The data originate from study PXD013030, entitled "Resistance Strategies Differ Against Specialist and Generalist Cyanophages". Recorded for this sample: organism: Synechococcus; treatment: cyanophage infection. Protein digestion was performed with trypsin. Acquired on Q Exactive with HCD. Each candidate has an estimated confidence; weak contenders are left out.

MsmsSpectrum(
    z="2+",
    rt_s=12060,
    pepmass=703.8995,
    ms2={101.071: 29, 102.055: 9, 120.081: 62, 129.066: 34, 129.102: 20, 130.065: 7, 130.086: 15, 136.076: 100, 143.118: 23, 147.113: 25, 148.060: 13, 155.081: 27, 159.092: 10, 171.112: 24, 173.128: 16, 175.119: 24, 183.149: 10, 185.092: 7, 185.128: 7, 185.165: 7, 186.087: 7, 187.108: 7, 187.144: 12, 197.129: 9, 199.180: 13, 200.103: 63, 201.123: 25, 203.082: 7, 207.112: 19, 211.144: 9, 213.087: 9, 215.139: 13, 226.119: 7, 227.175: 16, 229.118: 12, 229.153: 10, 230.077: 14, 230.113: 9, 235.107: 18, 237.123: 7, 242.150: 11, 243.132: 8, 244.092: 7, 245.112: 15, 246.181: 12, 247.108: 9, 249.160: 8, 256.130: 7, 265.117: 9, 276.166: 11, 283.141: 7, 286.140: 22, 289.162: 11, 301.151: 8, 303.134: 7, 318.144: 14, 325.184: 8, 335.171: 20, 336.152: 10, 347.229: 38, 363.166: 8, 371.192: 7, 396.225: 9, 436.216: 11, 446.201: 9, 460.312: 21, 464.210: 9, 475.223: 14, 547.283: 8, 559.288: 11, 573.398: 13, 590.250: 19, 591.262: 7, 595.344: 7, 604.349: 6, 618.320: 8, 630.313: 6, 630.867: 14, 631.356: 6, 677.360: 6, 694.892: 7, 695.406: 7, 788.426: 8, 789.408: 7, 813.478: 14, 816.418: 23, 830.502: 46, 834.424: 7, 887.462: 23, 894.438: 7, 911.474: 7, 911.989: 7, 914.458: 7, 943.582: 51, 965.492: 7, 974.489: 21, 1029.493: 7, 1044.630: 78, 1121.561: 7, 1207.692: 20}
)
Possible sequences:
1) GAAYTLQELLTVK, 0.99
PTMs: none; Elemental formula: C64H107N15O20; Calculated monoisotopic mass: 1405.7817 Da; Mass error: +2.0 ppm; Matched intensity: 58%; Bond coverage: 10 of 12; Peptide ends: one end was not made by the enzyme
Matched peaks: imm. Y 136.076, y9 1044.630, b3 200.103, y8 943.582, y7 830.502, y3 347.229, b2 129.066, a2 101.071, int(TV) 201.123, y1 147.113, y4 460.312, y10 1207.692, y1-H2O 129.102, a4 335.171, int(AY-CO) 207.112, int(AY) 235.107, int(LL) 227.175, int(TV-CO) 173.128, y1-NH3 130.086, y11-H2O 2+ 630.867, y7-NH3 813.478, y5 573.398, int(TL) 215.139, int(LL-CO) 199.180, int(TL-CO) 187.144, y2 246.181, a5 436.216, int(LQ) 242.150, b6-H2O 559.288, y2-NH3 229.153, b5 464.210, int(YT) 265.117, imm. E 102.055, int(TL-H2O) 197.129, b5-H2O 446.201, int(YT-H2O) 247.108, b4 363.166, int(EL) 243.132, parent-H2O 2+ 694.892, y10-H2O 2+ 595.344, int(YT-CO) 237.123, int(LQE) 371.192, y11-NH3 2+ 631.356, y10 2+ 604.349